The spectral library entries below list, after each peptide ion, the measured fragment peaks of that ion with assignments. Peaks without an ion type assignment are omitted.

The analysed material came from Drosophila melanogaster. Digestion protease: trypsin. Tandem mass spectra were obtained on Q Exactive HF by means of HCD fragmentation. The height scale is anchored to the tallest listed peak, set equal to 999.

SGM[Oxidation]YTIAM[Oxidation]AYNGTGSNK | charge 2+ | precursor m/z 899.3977
205.0671	104	int(GM[Oxidation])
292.0995	363	b3
538.2043	183	b5-H2O
556.2059	160	b5
563.2869	265	y6
677.3253	193	y7
840.3883	248	y8
911.4254	371	y9
994.4589	172	y10-CH4SO
1058.4611	340	y10
1065.5084	516	y11-CH4SO
1129.4989	999	y11
1225.5449	137	y12-NH3
1242.5892	492	y12
1279.6422	237	y13-CH4SO
1343.6378	281	y13
ID confidence: 99%

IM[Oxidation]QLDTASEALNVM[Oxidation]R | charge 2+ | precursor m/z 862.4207
175.1196	210	y1
197.1291	203	b2-CH4SO
261.1258	836	b2
276.1003	348	int(M[Oxidation]Q)
389.1855	980	b3
535.2728	369	y4
648.3470	209	y5
655.3910	242	y6-CH4SO
719.3849	352	y6
848.4181	370	y7
871.4609	595	y8-CH4SO
935.4688	999	y8
942.5017	397	y9-CH4SO
1006.4930	650	y9
1043.5414	518	y10-CH4SO
1107.5402	691	y10
1158.5752	888	y11-CH4SO
1222.5786	962	y11
1335.6588	468	y12
1446.6647	224	y13-NH3
1463.7091	716	y13
ID confidence: 99%

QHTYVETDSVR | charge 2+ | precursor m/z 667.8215
110.0717	116	immonium H
175.1187	94	y1
248.1155	235	b2-H2O
249.0970	381	b2-NH3
266.1258	203	b2
274.1873	107	y2
350.1459	298	b3-NH3
361.2188	256	y3
367.1746	95	b3
577.2948	180	y5
658.8154	446	precursor-H2O++
706.3392	426	y6
805.4045	407	y7
968.4684	452	y8
1051.4969	96	y9-H2O
1069.5175	999	y9
ID confidence: 99%

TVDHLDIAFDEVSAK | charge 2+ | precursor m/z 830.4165
129.1030	214	y1-H2O
130.0869	196	y1-NH3
147.1135	299	y1
173.1290	266	a2
201.1241	164	b2
218.1512	275	y2
225.1002	163	int(DH-CO)
253.0942	297	int(DH)
305.1834	670	y3
366.1789	201	int(DHL)
404.2513	270	y4
425.2150	309	a4
453.2070	491	b4
481.2026	144	int(DHLD)
533.2945	192	y5
538.3005	182	a5
566.3022	434	b5
648.3254	177	y6
672.8480	263	y12++
681.3217	609	b6
730.3613	319	y13++
794.4067	402	b7
795.3969	367	y7
821.4147	154	precursor-H2O++
865.4394	246	b8
866.4336	709	y8
979.5207	439	y9
1012.5106	221	b9
1094.5361	999	y10
1127.5483	244	b10
1207.6235	737	y11
1256.5887	360	b11
1355.6305	211	b12
1459.7345	155	y13
ID confidence: 99%

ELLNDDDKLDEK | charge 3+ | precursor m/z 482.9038
129.1029	999	y1-H2O
130.0865	315	y1-NH3
147.1138	671	y1
215.1399	522	a2
258.1457	494	y2-H2O
276.1570	453	y2
504.2703	333	y4
537.7401	228	y9-NH3++
546.2492	604	y9++
602.7961	222	y10++
ID confidence: 99%

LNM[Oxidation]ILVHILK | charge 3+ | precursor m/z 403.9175
84.0815	140	immonium K-NH3
86.0971	999	immonium L/I
110.0717	132	immonium H
129.1027	140	y1-H2O
130.0865	48	y1-NH3
147.1128	161	y1
187.1444	64	y3++
211.1079	63	b2-NH3
251.1502	63	int(HI)
260.1980	114	y2
262.0863	138	int(NM[Oxidation])
350.2199	101	int(LVH)
375.1662	49	b3
463.3039	104	int(ILVH)
510.3388	125	y4
609.4128	158	y5
722.4947	191	y6
835.5768	113	y7
ID confidence: 99%